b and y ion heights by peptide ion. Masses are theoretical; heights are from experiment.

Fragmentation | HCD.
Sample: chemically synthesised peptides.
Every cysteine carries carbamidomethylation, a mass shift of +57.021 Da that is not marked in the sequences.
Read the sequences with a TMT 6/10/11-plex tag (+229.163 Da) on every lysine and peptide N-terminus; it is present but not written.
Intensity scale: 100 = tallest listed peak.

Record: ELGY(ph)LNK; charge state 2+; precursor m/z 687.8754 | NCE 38
* 359.213[100] (b1)
* 376.276[48] (y1)
* 472.297[39] (b2)
* 490.319[31] (y2)
* 529.318[27] (b3)
* 772.348[24] (b4)
* 903.454[21] (y5)
* 1016.538[20] (y6)
* 603.403[18] (y3)
* 999.475[14] (b6)
* 885.432[10] (b5)
* 846.432[5] (y4)
* 508.773[1] (y6^2)

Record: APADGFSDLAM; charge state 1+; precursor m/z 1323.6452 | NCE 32
* 584.324[100] (b4)
* 990.473[89] (b8)
* 301.207[49] (b1)
* 1103.557[26] (b9)
* 1023.445[21] (y10)
* 1174.594[21] (b10)
* 788.414[16] (b6)
* 469.297[13] (b3)
* 641.346[10] (b5)
* 875.446[9] (b7)
* 398.260[5] (b2)

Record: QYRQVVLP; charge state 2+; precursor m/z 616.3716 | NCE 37
* 502.298[100] (b6^2)
* 558.840[63] (b7^2)
* 452.764[46] (b5^2)
* 116.071[39] (y1)
* 229.155[15] (y2)
* 1003.589[15] (b6)
* 403.230[14] (b4^2)
* 358.229[6] (b1)
* 904.520[6] (b5)
* 1116.673[6] (b7)
* 874.515[4] (y7)
* 521.292[3] (b2)
* 677.393[3] (b3)
* 805.452[1] (b4)